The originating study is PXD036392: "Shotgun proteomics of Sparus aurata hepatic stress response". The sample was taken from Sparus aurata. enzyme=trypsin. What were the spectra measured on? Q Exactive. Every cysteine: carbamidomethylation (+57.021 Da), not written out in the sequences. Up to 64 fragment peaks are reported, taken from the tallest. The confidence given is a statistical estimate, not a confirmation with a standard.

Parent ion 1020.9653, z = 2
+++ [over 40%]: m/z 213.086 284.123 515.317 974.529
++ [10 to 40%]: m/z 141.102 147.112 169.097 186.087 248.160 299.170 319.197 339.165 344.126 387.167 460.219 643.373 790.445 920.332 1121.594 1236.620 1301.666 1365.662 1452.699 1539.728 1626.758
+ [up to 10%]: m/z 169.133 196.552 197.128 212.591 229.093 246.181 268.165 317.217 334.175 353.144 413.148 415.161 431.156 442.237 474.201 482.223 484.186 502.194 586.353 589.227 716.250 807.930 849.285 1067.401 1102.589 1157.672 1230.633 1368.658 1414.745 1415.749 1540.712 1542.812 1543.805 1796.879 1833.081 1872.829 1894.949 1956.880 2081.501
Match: APDMSSSEDFPSFGAPVATK (0.99)
PTMs: none; Precursor error: +0.7 ppm; Intensity explained: 71%; Cleavages seen: 16 of 19; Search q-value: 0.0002; Precursor neutral mass: 2039.916 Da; Residues whose order the peaks leave open: A1-P2, P11-S12, P16-V17
Ion assignments: 515.317: y5; 974.529: y10; 284.123: b3; 213.086: internal-PD; 1121.594: y11; 643.373: y7; 319.197: y3; 1626.758: y16; 1236.620: y12; 344.126: internal-PDM; 920.332: b9; 1452.699: y14; 248.160: y2; 147.112: y1; 1539.728: y15; 169.097: b2; 1365.662: y13; 790.445: y8; 387.167: a4; 141.102: a2; 460.219: internal-PSFGA; 502.194: b5; 197.128: internal-PV; 1067.401: b10; 169.133: internal-PV-CO; 415.161: b4; 484.186: b5-H2O; 586.353: y6; 589.227: b6; 268.165: internal-APV; 1872.829: y18; 431.156: internal-PDMS; 474.201: a5
Probably mixed in: ANLEAQIAEAEERGELAVK (2+, m/z 1021.03): 186.087: b2; 246.181: y2; 299.170: b3; 317.217: y3; 1230.633: y11; 1301.666: y12; 1414.745: y13; 1542.812: y14; 1894.949: b18